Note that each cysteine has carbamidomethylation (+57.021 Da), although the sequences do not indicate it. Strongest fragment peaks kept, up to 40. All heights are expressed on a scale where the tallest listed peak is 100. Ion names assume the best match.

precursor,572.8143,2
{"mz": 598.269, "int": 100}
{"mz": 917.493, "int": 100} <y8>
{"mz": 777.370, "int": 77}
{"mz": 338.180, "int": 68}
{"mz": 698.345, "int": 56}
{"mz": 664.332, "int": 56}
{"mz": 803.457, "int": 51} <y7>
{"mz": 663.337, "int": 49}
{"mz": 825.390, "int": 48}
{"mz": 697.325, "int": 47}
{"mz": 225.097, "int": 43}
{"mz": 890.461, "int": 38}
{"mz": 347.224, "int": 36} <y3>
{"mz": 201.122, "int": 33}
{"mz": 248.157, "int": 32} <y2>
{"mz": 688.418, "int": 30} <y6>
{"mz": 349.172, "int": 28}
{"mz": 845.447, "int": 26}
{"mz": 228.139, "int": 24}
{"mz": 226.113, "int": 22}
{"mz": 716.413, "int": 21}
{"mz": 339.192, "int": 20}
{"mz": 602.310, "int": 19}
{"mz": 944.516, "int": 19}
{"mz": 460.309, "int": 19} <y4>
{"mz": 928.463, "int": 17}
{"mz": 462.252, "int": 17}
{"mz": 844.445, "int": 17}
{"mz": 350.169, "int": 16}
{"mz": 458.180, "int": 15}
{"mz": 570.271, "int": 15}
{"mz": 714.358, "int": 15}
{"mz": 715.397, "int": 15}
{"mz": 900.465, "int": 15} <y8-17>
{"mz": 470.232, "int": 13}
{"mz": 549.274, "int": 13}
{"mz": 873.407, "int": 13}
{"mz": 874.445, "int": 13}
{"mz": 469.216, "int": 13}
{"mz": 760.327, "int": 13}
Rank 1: GGINDDLIVTK - high, 99%
Formula: C49H85N13O18
Calculated monoisotopic mass: 1143.6136 Da
Error: +0.4 ppm
Explained intensity: 22%
Bond coverage: 6 of 10
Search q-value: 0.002
Precursor neutral mass: 1143.614 Da
Order not fixed by the main ion series: G1-I3, D6-L7, T10-K11

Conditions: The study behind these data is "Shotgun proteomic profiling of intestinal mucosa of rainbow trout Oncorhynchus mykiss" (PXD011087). Source species: Oncorhynchus mykiss. Experimental condition: material: posterior intestinal mucosa; treatment: Yersinia ruckeri biotype 1 (CSF007-82) bath exposure; time: 3 days post exposure; extract: FASP tryptic digest. Proteolysis: trypsin. Recorded on TripleTOF 5600.